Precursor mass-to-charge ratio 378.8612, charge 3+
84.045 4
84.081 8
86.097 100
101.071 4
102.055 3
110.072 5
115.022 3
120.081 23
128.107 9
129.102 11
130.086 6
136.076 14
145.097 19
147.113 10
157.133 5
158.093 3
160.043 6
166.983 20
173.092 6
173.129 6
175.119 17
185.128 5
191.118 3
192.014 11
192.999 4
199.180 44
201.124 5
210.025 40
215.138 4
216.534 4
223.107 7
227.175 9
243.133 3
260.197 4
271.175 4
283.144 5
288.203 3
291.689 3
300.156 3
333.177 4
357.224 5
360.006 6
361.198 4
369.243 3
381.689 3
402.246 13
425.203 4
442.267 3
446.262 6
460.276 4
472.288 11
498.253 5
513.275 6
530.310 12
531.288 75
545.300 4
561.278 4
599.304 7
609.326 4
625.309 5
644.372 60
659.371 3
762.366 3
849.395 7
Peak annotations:
y1 +R: 175.119
y2 +W: 361.198
y3 +H: 498.253
y4 +T: 599.304
y4^2+: 300.156
y5 +Y: 762.366
y5^2+: 381.689
y6 +S: 849.395
y6^2+: 425.203
b2 +TA: 173.092
y1-17: 158.093
a2: 145.097
L/I immonium: 86.097
H immonium: 110.072
Y immonium: 136.076
First choice: TALSYTHWR
Confidence in the match: 99%
Modified residues: none | Calculated mass: 1133.5618 Da | Intensity explained: 28% | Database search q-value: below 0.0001 | From protein: Lymphocyte antigen 75 (Ly75, Q60767) | Organism: Mus musculus | Observed mass: 1133.562 Da

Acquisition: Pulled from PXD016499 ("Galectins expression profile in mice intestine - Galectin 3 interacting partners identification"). The sample originates from Mus musculus. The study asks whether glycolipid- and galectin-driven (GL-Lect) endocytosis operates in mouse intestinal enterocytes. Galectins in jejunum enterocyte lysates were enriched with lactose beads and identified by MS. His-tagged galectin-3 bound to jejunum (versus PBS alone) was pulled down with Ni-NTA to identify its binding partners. Experimental condition: strain: C57BL/6; material: jejunum enterocytes. Protease: trypsin. Note that fragmentation was by HCD.